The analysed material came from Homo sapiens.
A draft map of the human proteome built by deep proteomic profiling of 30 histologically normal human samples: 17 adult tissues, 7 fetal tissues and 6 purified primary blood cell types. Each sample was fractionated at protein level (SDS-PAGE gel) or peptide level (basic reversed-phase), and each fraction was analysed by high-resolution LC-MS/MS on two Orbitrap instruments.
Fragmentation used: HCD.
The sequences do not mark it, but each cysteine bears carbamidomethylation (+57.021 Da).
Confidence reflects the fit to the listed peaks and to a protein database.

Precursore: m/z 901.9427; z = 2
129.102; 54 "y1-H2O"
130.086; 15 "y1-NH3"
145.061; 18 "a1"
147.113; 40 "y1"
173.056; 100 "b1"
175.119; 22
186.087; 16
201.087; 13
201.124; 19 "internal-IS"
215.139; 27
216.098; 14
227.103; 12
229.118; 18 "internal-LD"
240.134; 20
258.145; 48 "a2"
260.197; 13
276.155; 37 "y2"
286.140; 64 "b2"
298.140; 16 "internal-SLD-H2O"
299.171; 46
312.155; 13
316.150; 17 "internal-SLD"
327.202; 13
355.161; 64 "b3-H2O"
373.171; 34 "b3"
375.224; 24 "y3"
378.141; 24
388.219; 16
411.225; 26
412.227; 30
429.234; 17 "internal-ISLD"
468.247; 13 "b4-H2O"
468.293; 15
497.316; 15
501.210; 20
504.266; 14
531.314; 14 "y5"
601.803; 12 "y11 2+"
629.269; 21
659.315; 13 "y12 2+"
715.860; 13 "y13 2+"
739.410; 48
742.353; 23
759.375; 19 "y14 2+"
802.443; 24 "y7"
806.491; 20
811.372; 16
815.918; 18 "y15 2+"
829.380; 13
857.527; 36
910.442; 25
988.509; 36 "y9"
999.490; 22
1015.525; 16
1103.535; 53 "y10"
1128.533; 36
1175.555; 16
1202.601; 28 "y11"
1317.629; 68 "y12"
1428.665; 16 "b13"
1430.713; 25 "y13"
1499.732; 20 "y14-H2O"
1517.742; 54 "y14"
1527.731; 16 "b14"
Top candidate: [+43.0058]-EISLDVDADRDGVVEK - 99%
Chemical formula: C74H123N21O31
Calculated mass: 1801.8694 Da
Matched intensity: 61%
Bonds covered: 12 of 15
Species: Homo sapiens